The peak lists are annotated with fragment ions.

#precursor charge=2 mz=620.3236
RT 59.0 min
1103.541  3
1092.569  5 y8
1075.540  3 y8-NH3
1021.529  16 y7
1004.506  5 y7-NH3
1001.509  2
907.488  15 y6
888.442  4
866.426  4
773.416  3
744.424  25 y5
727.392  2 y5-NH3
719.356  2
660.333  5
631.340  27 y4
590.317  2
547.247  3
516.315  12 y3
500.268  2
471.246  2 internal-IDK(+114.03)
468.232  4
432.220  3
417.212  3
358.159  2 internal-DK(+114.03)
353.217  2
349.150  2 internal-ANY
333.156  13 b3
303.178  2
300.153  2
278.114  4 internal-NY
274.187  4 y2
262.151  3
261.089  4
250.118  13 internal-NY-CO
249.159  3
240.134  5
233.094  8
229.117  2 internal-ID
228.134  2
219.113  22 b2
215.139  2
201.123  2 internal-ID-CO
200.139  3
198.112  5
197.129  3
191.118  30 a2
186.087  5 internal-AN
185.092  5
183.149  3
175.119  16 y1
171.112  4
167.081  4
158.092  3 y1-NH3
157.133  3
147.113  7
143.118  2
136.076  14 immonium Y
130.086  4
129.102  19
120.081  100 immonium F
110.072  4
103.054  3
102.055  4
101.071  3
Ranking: {"FANYIDK(+114.03)VR": "90%"}
Mods: glutarylation on K7; Molecular formula: C57H86N14O17; Theoretical neutral mass: 1238.6295 Da; Intensity explained: 70%; Backbone bonds with an ion: 8 of 8; Source protein: Vimentin (VIM, P08670); Position in protein: 114-122; Species: Homo sapiens; Neutral mass: 1238.633 Da; Order not fixed by the main ion series: none

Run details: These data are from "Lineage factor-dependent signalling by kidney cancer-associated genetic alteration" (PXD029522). This sample is of Homo sapiens origin. Sample conditions: material: cells; health: clear cell renal cell carcinoma; treatment: anti-HIF2A pull-down. The enzyme used for digestion was trypsin. The peptide ions were fragmented by HCD; the mass spectrometer was Q Exactive.